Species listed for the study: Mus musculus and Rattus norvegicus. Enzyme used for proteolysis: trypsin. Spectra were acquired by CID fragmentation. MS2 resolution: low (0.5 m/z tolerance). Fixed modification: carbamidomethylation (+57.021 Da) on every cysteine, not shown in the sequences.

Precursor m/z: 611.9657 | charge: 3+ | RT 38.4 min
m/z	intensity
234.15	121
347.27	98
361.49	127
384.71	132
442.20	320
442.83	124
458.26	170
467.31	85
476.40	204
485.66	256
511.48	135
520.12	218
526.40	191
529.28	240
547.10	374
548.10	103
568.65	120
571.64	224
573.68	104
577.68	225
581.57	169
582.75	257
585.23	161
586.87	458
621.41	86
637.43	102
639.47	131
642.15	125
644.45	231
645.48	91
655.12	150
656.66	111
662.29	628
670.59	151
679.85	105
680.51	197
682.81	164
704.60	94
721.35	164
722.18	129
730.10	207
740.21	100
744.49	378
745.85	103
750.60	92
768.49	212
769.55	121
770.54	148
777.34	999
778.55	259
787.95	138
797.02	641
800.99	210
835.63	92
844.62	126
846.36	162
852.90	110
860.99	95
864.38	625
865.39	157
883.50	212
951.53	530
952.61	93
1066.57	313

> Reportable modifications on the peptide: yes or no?
No modifications to list.

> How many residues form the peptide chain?
16 residues in total.

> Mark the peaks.
ion	m/z
y(7)+	777.34
y(14)++	797.02
y(6)+	662.29
y(8)+	864.38
y(9)+	951.53
b(10)++	586.87
b(13)++	744.49
y(5)+	547.10
b(7)++	442.20
y(10)+	1066.57
b(9)++ or y(5)-H2O+	529.28
b(11)++ or y(6)-H2O+	644.45
b(6)+	768.49
b(7)+	883.50
b(14)++	800.99
y(4)+ or y(9)++	476.40
b(4)+	526.40
y(4)-H2O+	458.26
y(8)+ M+1	865.39
y(12)++	655.12
b(5)+	639.47
b(15)++	844.62
y(2)+	234.15
b(6)+ M+1	769.55
b(12)++	679.85
y(5)+ M+1	548.10
y(3)+	347.27
y(15)++	860.99
y(9)+ M+1	952.61
b(5)-H2O+	621.41

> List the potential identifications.
IKHFLEDSSDDAELSK
Confidence in the match: 99%

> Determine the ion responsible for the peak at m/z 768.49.
The peak at m/z 768.49 belongs to b(6)+, i.e. the first 6 residues (IKHFLE), charge 1+.

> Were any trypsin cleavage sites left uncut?
The count is 1, after K2.

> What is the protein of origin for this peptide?
Septin-4 (Septin4, P28661, Mus musculus), residues 21 to 36.

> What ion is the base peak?
You are looking at y(7)+ at m/z 777.34, which corresponds to the last 7 residues (DDAELSK), charge 1+.